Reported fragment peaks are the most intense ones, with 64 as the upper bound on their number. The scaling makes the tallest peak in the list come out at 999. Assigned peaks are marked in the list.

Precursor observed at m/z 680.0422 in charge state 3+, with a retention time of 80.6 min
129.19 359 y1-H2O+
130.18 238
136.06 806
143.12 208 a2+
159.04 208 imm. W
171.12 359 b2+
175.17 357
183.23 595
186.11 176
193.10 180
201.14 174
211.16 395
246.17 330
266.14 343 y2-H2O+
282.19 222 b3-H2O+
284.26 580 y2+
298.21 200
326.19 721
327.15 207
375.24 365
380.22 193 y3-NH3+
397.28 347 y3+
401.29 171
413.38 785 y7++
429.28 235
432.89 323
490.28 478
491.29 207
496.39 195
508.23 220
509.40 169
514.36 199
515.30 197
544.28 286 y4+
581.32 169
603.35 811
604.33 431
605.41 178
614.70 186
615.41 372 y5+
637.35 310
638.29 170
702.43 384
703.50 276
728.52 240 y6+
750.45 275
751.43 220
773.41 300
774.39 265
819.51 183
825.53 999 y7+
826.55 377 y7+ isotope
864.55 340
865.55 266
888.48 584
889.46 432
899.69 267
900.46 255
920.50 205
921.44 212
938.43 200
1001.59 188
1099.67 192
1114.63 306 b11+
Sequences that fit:
* VAEKWADSLGGVPLAFIHK - near certain, 99%
Modifications: none | Chemical formula: C96H148N24O25 | Calculated mass: 2037.1047 Da | Mass error: +0.0 ppm | Explained intensity: 30% | Bond coverage: 8 of 18 | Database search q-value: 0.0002 | Protein: Ribose-phosphate pyrophosphokinase (prs, I7FK71) | Taxon: Mycolicibacterium smegmatis

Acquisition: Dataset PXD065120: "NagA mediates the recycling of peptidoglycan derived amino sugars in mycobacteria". The sample analysed here came from Mycolicibacterium smegmatis. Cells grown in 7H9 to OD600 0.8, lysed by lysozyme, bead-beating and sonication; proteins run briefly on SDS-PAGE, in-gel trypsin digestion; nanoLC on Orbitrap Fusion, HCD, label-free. Sample conditions: material: whole cells; medium: Middlebrook 7H9; time: mid-exponential phase (OD600 0.8); genotype: wild type. Digestion protease: trypsin. Instrument | Orbitrap Fusion. Fragment tolerance: 0.5 m/z.